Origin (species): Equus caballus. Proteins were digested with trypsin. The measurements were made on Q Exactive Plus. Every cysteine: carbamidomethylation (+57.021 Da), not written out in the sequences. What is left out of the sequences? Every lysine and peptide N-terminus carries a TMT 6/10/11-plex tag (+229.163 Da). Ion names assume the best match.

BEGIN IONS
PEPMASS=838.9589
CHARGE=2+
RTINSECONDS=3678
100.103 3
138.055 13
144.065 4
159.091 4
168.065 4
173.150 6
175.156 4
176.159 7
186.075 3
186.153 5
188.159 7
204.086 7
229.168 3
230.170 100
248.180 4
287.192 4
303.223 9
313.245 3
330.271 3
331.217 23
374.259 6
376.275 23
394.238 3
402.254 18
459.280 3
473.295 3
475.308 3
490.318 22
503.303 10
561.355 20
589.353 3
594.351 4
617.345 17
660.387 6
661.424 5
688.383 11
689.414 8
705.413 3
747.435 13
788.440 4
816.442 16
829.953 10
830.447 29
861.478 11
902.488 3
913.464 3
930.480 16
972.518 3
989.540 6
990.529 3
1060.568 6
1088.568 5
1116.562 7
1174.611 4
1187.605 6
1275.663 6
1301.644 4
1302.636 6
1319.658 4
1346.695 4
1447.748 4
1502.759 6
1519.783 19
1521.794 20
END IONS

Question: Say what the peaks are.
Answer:
* 376.275 = y1
* 490.318 = y2
* 561.355 = y3
* 747.435 = y4
* 861.478 = y5
* 989.540 = y6
* 1060.568 = y7
* 1174.611 = y8
* 1275.663 = y9
* 1346.695 = y10
* 331.217 = b1
* 402.254 = b2
* 503.303 = b3
* 617.345 = b4
* 688.383 = b5
* 816.442 = b6
* 930.480 = b7
* 1116.562 = b8
* 1187.605 = b9
* 1301.644 = b10
* 473.295 = y2-17
* 972.518 = y6-17
* 913.464 = b7-17
* 303.223 = a1
* 374.259 = a2
* 475.308 = a3
* 589.353 = a4
* 660.387 = a5
* 902.488 = a7
* 1088.568 = a8
* 829.953 = precursor-18^2
* 830.447 = precursor-17^2
* 159.091 = imm(W)
* 230.170 = tag ion

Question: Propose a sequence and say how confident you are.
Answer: TATNAQNWANK
Probability correct: 0.99

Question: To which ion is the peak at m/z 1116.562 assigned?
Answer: Ion: b8. m/z: 1116.562. Corresponds to the first 8 residues (TATNAQNW), charge 1+.

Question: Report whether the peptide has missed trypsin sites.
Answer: No.